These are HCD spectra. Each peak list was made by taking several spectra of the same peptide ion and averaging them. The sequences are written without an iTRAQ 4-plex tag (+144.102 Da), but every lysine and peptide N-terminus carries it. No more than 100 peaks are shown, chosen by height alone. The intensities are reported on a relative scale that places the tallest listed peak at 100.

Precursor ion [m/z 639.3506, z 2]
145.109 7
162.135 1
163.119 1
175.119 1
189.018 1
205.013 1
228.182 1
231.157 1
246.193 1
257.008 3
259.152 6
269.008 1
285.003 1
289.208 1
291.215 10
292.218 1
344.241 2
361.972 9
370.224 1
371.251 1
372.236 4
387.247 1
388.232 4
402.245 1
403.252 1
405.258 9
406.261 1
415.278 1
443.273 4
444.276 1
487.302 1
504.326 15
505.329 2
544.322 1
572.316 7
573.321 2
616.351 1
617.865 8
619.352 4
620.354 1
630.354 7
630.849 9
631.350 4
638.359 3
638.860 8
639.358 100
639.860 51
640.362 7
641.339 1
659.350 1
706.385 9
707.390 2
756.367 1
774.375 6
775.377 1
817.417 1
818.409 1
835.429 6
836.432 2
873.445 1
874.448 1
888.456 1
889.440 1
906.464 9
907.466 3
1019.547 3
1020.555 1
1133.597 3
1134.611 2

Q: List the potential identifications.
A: NIAESDVNK (secure)

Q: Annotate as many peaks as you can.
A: 145.109 intact tag, 231.157 a1, 259.152 b1, 291.215 y1, 292.218 y1 isotope, 344.241 a2, 372.236 b2, 387.247 y2-18, 388.232 y2-17, 405.258 y2, 406.261 y2 isotope, 415.278 a3, 443.273 b3, 444.276 b3 isotope, 487.302 y3-17, 504.326 y3, 505.329 y3 isotope, 544.322 a4, 572.316 b4, 573.321 b4 isotope, 619.352 y4, 620.354 y4 isotope, 631.350 a5, 639.358 precursor^2+, 639.860 precursor^2+ isotope, 640.362 precursor^2+ 2nd isotope, 641.339 b5-18, 659.350 b5, 706.385 y5, 707.390 y5 isotope, 756.367 b6-18, 774.375 b6, 775.377 b6 isotope, 817.417 y6-18, 818.409 y6-18 isotope, 835.429 y6, 836.432 y6 isotope, 873.445 b7, 874.448 b7 isotope, 888.456 y7-18, 889.440 y7-17, 906.464 y7, 907.466 y7 isotope, 1019.547 y8, 1020.555 y8 isotope

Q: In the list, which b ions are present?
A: b1, b2, b3, b4, b5, b6 and b7.